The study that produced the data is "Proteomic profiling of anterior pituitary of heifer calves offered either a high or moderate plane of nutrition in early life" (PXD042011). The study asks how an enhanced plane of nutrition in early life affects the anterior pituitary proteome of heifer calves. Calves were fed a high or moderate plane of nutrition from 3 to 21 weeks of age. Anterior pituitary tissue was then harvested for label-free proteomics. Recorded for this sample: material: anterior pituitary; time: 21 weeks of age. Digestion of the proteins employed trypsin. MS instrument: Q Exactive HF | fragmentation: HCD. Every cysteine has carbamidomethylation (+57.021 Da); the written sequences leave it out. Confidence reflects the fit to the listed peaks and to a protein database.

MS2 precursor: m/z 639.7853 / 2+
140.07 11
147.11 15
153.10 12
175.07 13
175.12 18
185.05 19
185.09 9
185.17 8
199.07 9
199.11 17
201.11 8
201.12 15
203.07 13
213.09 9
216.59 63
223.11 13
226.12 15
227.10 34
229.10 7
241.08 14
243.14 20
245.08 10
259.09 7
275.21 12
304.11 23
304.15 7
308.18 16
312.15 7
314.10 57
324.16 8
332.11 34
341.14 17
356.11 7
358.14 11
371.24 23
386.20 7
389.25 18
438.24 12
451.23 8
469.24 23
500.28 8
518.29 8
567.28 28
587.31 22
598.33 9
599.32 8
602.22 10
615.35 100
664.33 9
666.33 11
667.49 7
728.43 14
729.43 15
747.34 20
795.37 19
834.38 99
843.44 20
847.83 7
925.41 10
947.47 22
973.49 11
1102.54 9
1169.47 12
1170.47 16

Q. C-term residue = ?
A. Residue: arginine (R).

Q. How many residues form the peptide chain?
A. A total of 11 residues.

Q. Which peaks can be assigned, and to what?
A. 834.38: y7, 314.10: b3-H2O, 332.11: b3, 371.24: y3, 304.11: a3, 947.47: y8, 587.31: y5, 747.34: y6, 185.05: b2-H2O, 175.12: y1, 203.07: b2, 175.07: a2, 500.28: y4

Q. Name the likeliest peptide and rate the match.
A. DSEISCSEPVR, probability 99%

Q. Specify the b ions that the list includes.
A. b2 and b3.

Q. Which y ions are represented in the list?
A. y1, y3, y4, y5, y6, y7 and y8.